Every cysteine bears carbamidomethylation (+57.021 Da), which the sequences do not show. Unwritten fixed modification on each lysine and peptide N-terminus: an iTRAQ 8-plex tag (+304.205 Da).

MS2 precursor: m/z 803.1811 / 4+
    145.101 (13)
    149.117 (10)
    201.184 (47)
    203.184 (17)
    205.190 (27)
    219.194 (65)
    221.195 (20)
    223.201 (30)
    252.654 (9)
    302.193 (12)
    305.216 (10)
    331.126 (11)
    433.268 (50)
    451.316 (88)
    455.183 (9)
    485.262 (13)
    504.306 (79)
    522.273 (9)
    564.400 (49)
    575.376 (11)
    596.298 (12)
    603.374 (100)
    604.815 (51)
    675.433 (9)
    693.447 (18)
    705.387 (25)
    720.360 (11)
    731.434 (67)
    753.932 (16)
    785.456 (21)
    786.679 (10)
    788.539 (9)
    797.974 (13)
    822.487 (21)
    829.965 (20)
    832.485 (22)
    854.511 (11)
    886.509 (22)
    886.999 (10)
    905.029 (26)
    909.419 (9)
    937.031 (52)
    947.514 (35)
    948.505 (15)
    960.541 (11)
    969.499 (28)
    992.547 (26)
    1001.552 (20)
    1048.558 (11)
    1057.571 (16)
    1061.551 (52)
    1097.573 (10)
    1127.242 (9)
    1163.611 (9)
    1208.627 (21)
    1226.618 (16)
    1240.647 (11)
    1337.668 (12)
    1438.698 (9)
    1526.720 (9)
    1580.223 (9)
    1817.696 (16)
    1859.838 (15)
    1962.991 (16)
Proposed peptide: QAVQTDNFETLKEQM(+15.99)EELK
Certainty: 99%
Elemental formula: C118[13C]21H229N34[15N]3O46S
Calculated monoisotopic mass: 3208.7054 Da
Precursor mass error: -3.1 ppm
Bond coverage: 18 of 18
Peak identities:
451.316	y1
564.400	y2
693.447	y3
822.487	y4
485.262	y5++
1097.573	y6
1226.618	y7
829.965	y8++
886.509	y9++
937.031	y10++
1001.552	y11++
433.268	b1
504.306	b2
603.374	b3
731.434	b4
832.485	b5
947.514	b6
1061.551	b7
1208.627	b8
1337.668	b9
1438.698	b10
992.547	b12++
675.433	y3-H2O
604.815	y7-H2O++
797.974	y8-CH4SO++
854.511	y9-CH4SO++
905.029	y10-CH4SO++
1048.558	b13-NH3++
575.376	a3
331.126	int TDN
305.216	tag ion
886.999	y9++ M+1
948.505	b6 M+1

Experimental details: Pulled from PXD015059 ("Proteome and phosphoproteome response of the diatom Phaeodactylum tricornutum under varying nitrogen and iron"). The specimen is from Phaeodactylum tricornutum. Experimental condition: material: cells; fraction: fraction 1. Spectra from LTQ Orbitrap Velos.